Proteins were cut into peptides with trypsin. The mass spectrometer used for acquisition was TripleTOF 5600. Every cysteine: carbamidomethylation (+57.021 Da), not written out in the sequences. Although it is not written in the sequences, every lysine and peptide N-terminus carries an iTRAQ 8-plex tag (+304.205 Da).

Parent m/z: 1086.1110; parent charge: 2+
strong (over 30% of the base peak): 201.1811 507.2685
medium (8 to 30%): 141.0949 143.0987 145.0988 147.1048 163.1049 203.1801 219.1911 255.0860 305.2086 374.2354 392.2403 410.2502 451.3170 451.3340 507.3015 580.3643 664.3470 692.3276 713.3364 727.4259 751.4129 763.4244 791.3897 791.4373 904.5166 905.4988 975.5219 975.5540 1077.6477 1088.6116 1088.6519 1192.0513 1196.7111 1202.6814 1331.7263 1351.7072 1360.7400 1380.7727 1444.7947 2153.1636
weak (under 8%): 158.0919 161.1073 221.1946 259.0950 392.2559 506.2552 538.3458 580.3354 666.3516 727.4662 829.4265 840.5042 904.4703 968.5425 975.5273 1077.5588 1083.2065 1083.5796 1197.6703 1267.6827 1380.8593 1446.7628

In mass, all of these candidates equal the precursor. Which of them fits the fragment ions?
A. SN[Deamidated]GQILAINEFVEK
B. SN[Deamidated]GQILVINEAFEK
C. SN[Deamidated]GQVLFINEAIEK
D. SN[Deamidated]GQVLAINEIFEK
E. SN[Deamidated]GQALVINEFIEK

Candidate D. Totals of matched b and y ions: 4 for A, 6 for B, 5 for C, 13 for D and 10 for E.

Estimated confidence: firm, 98%
Marked peaks:
507.2685: b2+
451.3170: y1+
1331.7263: b10+
727.4259: y3+
1088.6116: b8+
580.3643: y2+
392.2403: b1+
904.5166: b6+
1444.7947: b11+
975.5540: b7+
1202.6814: b9+
840.5042: y4+
1083.5796: y6+